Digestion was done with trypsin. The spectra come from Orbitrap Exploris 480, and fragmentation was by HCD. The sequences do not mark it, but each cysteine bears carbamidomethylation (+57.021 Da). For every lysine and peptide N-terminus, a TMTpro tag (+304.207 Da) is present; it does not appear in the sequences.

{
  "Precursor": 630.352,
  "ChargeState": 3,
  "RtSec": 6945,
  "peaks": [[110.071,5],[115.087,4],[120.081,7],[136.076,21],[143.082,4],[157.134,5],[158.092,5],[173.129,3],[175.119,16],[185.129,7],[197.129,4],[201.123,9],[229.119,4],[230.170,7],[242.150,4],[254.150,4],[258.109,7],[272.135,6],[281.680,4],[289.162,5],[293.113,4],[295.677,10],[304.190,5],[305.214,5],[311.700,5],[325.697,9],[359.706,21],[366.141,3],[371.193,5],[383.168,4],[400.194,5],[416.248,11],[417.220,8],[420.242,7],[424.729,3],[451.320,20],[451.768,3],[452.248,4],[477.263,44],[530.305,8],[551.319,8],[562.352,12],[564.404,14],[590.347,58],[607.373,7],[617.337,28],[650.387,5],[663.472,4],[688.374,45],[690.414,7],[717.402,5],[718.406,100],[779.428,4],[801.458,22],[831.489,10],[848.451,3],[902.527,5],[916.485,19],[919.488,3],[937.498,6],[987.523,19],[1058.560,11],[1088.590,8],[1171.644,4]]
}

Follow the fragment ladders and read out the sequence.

For the precursor at m/z 630.352 in charge state 3+, the neutral mass is 1888.034 Da.

For the y series, read from the C-terminus and start from water plus a proton (19.018):
y1 175.119: +156.101 = R
y2 289.162: +114.043 = N
y3 417.220: +128.058 = Q
y4 530.305: +113.085 = L/I
y5 617.337: +87.032 = S
y6 688.374: +71.037 = A
y7 801.458: +113.084 = L/I
y8 916.485: +115.027 = D
y9 987.523: +71.038 = A
y10 1058.560: +71.037 = A
y11 1171.644: +113.084 = L/I
Going from the last y ion to the whole peptide (MH+): 717.40 = a gap, not read here

b series, read from the N-terminus, starting from a proton (1.007):
b1 420.242: +419.235 = D with the terminal +304.21
b2 477.263: +57.021 = G
b3 590.347: +113.084 = L/I
b4 718.406: +128.059 = Q
b5 831.489: +113.083 = L/I
b6 902.527: +71.038 = A
b? 1088.590: +186.063 = a mass that would fit W, or A + D, or E + G

The peptide comes out as DGLQLAADIASLQNR, calculated mass 1888.034 Da. These steps cannot tell L from I.

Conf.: 99%
Annotated peaks: 115.087 internal AA-28, 143.082 internal AA, 157.134 internal LA-28, 158.092 y1-17, 173.129 internal SL-28, 175.119 y1, 185.129 internal LA, 201.123 internal SL, 229.119 internal DI, 242.150 internal LQ, 258.109 internal AAD, 272.135 y2-17, 289.162 y2, 305.214 intact tag, 371.193 internal LAAD, 400.194 y3-17, 417.220 y3, 420.242 b1, 477.263 b2, 530.305 y4, 562.352 a3, 590.347 b3, 617.337 y5, 688.374 y6, 690.414 a4, 718.406 b4, 801.458 y7, 831.489 b5, 902.527 b6, 916.485 y8, 987.523 y9, 1058.560 y10, 1088.590 b8, 1171.644 y11